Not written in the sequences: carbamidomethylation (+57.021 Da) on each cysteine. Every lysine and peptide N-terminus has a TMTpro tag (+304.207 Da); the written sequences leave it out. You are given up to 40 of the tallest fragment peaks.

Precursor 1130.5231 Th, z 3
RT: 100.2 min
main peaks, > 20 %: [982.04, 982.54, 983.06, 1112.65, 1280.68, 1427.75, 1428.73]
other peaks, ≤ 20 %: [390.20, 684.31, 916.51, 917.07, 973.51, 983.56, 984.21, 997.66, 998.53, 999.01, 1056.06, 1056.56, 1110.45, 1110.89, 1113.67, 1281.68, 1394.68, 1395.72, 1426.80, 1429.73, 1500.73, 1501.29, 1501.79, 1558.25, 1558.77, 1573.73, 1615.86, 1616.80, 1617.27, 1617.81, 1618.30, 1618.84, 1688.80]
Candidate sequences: {"ESTVFEDLSDPAERDNYELLCPDNTR": "low, 60%"}
Observed mass: 3388.547 Da
Matched peaks:
| m/z | ion |
|---|---|
| 390.20 | y3 |
| 982.04 | y16^2+ |
| 997.66 | b6 |
| 998.53 | b15^2+ |
| 1112.65 | b7 |
| 1113.67 | b7 13C |
| 1280.68 | y10 |
| 1281.68 | y10 13C |
| 1394.68 | y11 |
| 1427.75 | b10 |
| 1428.73 | b10 13C |
| 1500.73 | b23^2+ |

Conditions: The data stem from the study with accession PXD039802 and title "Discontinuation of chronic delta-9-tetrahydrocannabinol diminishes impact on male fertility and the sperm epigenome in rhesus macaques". The biological material was derived from Macaca mulatta. Adult male rhesus macaques consumed daily THC edibles with stepwise dose increases, then stopped THC; each animal served as its own control. Seminal fluid was sampled before THC, at moderate and heavy THC doses, and after discontinuation, and compared by TMT quantitative proteomics. The peptides result from digestion with trypsin. Mass spectrometer: Orbitrap Fusion. MS2 resolution: low (0.5 m/z tolerance).